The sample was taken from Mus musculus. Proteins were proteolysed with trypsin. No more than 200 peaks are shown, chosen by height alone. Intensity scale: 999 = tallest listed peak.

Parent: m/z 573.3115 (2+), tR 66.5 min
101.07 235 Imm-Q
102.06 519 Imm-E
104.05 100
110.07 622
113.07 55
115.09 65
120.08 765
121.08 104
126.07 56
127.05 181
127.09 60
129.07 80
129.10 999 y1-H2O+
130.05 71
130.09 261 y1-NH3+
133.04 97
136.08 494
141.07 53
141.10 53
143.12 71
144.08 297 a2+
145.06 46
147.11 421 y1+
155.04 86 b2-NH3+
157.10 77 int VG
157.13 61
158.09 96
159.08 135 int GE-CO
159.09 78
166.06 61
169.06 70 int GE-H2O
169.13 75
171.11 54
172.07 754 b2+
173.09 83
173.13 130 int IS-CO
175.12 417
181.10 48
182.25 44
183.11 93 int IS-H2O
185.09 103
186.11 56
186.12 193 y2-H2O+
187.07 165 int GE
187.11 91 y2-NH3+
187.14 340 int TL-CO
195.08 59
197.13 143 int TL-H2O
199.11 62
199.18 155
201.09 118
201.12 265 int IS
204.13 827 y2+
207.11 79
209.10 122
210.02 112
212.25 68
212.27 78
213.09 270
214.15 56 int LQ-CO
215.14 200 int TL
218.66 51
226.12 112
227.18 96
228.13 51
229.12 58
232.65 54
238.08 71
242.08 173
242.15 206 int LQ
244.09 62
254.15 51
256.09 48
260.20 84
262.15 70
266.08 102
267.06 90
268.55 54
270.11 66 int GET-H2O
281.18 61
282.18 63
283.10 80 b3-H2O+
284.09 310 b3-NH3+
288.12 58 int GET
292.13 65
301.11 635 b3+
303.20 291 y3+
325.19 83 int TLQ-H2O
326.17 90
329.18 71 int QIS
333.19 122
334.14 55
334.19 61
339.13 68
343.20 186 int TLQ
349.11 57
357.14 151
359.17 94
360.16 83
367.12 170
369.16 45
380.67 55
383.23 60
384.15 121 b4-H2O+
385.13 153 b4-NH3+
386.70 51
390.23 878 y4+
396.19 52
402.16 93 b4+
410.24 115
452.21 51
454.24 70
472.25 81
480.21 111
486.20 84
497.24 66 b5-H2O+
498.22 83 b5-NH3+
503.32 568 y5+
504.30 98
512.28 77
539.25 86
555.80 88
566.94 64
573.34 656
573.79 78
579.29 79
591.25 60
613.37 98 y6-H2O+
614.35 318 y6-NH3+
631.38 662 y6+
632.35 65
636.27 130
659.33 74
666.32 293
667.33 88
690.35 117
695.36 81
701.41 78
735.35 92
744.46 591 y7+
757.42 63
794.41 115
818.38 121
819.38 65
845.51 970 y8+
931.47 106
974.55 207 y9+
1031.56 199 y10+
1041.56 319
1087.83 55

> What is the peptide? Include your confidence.
NGETLQISVGK
Confidence: high

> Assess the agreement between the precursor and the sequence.
The theoretical value, m/z 573.3117, yields a relative error of -0.3 ppm.

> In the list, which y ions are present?
y1, y2, y3, y4, y5, y6, y7, y8, y9 and y10.

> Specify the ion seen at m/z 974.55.
m/z 974.55 is due to y9+, that is, the last 9 residues (ETLQISVGK), charge 1+.